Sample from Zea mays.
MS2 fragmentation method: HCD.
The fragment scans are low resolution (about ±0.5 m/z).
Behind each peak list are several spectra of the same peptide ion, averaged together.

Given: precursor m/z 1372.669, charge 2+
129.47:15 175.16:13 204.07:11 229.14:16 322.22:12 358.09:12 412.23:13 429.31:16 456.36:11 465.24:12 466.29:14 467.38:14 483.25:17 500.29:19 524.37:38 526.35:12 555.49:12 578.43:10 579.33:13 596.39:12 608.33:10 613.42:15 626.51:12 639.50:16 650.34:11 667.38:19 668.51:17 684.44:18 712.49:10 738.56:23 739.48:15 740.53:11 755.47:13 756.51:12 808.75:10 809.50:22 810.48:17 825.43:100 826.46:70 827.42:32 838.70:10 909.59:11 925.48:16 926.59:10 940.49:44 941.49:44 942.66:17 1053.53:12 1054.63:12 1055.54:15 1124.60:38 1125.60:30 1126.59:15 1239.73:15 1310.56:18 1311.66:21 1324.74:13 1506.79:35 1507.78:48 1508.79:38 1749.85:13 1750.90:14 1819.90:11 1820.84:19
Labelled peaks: 825.43: y7+, 940.49: y8+, 524.37: y4+, 1124.60: y10+, 1506.79: y14+, 1125.60: y10+ isotope, 738.56: b8-NH3+, 809.50: b9-NH3+, 500.29: b5+, 667.38: b7-NH3+, 684.44: b7+, 1310.56: y12+, 483.25: b5-NH3+, 639.50: y5+, 229.14: b2+, 925.48: b10+, 429.31: b4+, 613.42: b6+, 412.23: b4-NH3+, 755.47: b8+, 175.16: y1+, 358.09: b3+, 1053.53: y9+, 322.22: y2+, 596.39: b6-NH3+, 1819.90: y17+, 926.59: b10+ isotope
Best candidate: NNEAALAAAVANQPVSVAIN[Deamidated]GEDMAFR
Confidence in the match: 0.99
Chemical formula: C116H186N34O41S | Explained intensity: 48% | Bond coverage: 18 of 26 | Residues the ladder does not order: A9-V10, A11-Q13, P14-V15, S16-V17, G21-E22, M24-A25